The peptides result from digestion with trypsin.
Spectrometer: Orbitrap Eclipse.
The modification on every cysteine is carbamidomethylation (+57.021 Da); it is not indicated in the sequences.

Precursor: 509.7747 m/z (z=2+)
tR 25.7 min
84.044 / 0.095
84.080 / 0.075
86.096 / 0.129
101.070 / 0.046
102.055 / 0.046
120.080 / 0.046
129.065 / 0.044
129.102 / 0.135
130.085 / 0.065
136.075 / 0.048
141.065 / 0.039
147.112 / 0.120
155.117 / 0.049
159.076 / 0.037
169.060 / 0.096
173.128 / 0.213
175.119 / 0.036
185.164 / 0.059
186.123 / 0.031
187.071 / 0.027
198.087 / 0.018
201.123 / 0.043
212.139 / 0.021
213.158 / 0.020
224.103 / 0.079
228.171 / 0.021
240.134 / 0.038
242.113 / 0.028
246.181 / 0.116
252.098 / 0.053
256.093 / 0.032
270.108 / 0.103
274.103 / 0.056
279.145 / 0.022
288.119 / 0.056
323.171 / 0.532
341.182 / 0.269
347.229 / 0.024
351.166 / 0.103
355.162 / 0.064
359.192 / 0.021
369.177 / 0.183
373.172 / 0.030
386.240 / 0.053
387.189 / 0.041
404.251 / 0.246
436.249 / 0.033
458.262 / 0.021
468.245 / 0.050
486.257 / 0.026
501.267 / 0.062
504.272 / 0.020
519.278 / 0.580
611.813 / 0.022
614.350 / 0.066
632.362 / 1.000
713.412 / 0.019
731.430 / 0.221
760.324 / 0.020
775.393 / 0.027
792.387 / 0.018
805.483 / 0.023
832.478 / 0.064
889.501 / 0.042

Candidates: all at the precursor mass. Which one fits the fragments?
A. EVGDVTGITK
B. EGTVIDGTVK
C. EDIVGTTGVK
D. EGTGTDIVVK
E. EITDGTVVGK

B, sequence EGTVIDGTVK. For the b and y ions, the match counts are 2 for A, 12 for B, 4 for C, 7 for D and 2 for E.

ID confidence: 99%
Peak assignments: 84.044 = imm(E-H2O) | 84.080 = imm(K-NH3) | 86.096 = imm(L/I) | 102.055 = a(1) | 129.102 = y(1)-H2O | 130.085 = y(1)-NH3 | 147.112 = y(1) | 159.076 = a(2) | 169.060 = b(2)-H2O | 173.128 = internal TV-CO | 185.164 = internal VI-CO | 187.071 = b(2) | 201.123 = internal TV | 213.158 = internal VI | 228.171 = y(2)-H2O | 246.181 = y(2) | 256.093 = internal DGT-H2O | 270.108 = b(3)-H2O | 274.103 = internal DGT | 288.119 = b(3) | 347.229 = y(3) | 359.192 = a(4) | 369.177 = b(4)-H2O | 373.172 = internal DGTV | 386.240 = y(4)-H2O | 387.189 = b(4) | 404.251 = y(4) | 436.249 = y(9)-H2O++ | 519.278 = y(5) | 614.350 = y(6)-H2O | 632.362 = y(6) | 731.430 = y(7) | 832.478 = y(8) | 889.501 = y(9)